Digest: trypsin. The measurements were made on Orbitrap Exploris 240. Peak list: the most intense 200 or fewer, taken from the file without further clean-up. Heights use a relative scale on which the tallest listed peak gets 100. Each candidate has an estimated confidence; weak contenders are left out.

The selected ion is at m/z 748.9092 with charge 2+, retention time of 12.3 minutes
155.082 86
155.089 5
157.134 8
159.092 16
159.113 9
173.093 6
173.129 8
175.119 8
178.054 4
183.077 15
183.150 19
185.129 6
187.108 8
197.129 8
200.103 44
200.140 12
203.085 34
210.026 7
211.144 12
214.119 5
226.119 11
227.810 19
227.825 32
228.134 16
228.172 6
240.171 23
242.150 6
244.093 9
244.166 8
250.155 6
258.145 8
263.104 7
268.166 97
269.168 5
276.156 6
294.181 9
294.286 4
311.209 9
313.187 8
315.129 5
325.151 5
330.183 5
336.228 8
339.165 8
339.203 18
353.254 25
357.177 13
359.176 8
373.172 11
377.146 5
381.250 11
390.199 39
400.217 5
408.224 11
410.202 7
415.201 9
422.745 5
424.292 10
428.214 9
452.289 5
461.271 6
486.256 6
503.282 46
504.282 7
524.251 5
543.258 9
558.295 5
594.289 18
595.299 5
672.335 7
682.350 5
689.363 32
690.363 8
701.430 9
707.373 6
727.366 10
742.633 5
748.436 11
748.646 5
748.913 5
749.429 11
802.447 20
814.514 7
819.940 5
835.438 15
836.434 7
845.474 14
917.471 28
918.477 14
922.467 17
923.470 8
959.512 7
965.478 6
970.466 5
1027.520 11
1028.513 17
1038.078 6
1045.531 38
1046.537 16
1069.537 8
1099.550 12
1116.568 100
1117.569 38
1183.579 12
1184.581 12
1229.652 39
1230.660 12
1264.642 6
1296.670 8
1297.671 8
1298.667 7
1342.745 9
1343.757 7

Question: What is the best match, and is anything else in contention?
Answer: {"GPLLAQDLWLNEK": "near certain"}

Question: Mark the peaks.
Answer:
m/z 276.156: y2
m/z 390.199: y3
m/z 503.282: y4
m/z 689.363: y5
m/z 802.447: y6
m/z 917.471: y7
m/z 1045.531: y8
m/z 1116.568: y9
m/z 1229.652: y10
m/z 1342.745: y11
m/z 155.082: b2
m/z 268.166: b3
m/z 381.250: b4
m/z 452.289: b5
m/z 258.145: y2-18
m/z 373.172: y3-17
m/z 486.256: y4-17
m/z 672.335: y5-17
m/z 1027.520: y8-18
m/z 1028.513: y8-17
m/z 1099.550: y9-17
m/z 250.155: b3-18
m/z 240.171: a3
m/z 353.254: a4
m/z 424.292: a5
m/z 748.913: prec^2+
m/z 157.134: int LA-28
m/z 183.150: int PL-28
m/z 185.129: int LA
m/z 200.140: int LN-28
m/z 211.144: int PL
m/z 228.134: int LN
m/z 244.093: int QD
m/z 315.129: int AQD
m/z 357.177: int QDL
m/z 415.201: int DLW
m/z 428.214: int LAQD
m/z 543.258: int QDLW
m/z 159.092: imm W
m/z 269.168: b3 M+1
m/z 504.282: y4 M+1
m/z 690.363: y5 M+1
m/z 918.477: y7 M+1
m/z 1046.537: y8 M+1
m/z 1117.569: y9 M+1
m/z 1230.660: y10 M+1
m/z 1343.757: y11 M+1
Probable co-eluting peptide: AQLNFSGAIADNFK (2+), giving b2 200.103, y2 294.181, b3 313.187, y3 408.224, y5 594.289, y6 707.373, y9 922.467, y10 1069.537, y11 1183.579